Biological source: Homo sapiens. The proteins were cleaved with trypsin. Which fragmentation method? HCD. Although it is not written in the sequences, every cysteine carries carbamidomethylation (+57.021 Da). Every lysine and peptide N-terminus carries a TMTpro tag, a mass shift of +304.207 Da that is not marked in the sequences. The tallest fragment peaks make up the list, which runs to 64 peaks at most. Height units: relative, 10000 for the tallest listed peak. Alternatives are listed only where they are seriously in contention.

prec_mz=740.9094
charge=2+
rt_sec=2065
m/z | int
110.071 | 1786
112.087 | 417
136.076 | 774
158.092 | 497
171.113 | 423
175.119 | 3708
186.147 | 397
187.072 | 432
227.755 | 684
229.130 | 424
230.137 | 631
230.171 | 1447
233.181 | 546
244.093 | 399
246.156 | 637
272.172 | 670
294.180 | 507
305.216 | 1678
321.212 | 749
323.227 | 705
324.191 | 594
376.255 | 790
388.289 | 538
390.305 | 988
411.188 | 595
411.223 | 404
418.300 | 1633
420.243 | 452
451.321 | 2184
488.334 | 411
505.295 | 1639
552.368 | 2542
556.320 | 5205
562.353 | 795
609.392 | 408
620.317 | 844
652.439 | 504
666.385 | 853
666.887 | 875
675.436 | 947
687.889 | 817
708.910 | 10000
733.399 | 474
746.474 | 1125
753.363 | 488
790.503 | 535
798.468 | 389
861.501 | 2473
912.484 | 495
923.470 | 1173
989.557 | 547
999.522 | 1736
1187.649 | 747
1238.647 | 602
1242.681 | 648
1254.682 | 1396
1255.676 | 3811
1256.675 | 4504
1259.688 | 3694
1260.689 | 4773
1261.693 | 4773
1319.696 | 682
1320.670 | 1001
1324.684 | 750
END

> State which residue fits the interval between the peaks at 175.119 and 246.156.
The spacing of 71.037 matches alanine (A), whose residue mass is 71.037.

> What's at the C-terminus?
R = arginine.

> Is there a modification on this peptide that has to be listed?
Yes, list oxidation on M8.

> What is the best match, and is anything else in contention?
LSGLADQM[+15.9949]VAR (prob. 99%)

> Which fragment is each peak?
precursor-CH4SO++ 708.910 | y5-CH4SO 556.320 | y1 175.119 | b6 861.501 | y10-CH4SO 999.522 | whole tag 305.216 | b1 418.300 | b5 746.474 | a1 390.305 | b4 675.436 | y5 620.317 | b3 562.353 | y2 246.156 | b7 989.557 | y1-NH3 158.092 | y2-NH3 229.130 | R-NH3 immonium 112.087